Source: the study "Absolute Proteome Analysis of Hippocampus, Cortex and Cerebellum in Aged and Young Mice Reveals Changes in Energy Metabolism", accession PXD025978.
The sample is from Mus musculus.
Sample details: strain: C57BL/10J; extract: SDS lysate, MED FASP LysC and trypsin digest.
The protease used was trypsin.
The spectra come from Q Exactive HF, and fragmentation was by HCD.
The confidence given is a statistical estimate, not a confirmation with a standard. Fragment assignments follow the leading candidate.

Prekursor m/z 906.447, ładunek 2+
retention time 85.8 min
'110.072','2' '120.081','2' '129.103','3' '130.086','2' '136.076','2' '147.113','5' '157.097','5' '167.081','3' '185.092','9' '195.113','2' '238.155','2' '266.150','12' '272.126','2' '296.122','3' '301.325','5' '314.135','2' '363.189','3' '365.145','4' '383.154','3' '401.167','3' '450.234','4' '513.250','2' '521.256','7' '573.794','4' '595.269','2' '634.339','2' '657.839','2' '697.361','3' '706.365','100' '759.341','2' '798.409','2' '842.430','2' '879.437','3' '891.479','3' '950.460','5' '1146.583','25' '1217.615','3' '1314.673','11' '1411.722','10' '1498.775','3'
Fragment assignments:
y1 +K	147.113
y3 +SE	363.189
y5 +SA	521.256
y6 +I	634.339
y10	950.460
y12 +PV	1146.583
y12^2	573.794
y13 +A	1217.615
y14 +P	1314.673
y14^2	657.839
y15 +P	1411.722
y15^2	706.365
y17^2 +PS	798.409
b3 +(+42.01)-SSP	314.135
b4 +S	401.167
b6 +PP	595.269
y1-H2O	129.103
y1-NH3	130.086
y15-H2O^2	697.361
b3-H2O	296.122
b4-H2O	383.154
int(SP-CO)	157.097
int(SP-H2O)	167.081
int(SP)	185.092
int(PP)	195.113
int(PPA)	266.150
int(SPS)	272.126
int(PSPPA)	450.234
int(PVACAA)	513.250
Peptide matches:
1. (+42.01)-SSPSPPAPVACAAISASEK - almost certain
Elemental formula: C77H126N20O28S
Matched intensity: 89%
Backbone bonds with an ion: 11 of 18
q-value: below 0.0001
Protein: Serine/threonine-protein phosphatase 2A 56 kDa regulatory subunit alpha isoform (Ppp2r5a, Q6PD03)
Protein positions: 2-20
Organism: Mus musculus
Order taken from the database: S1-S2, P8-V9, A10-A13, S15-A16, S17-E18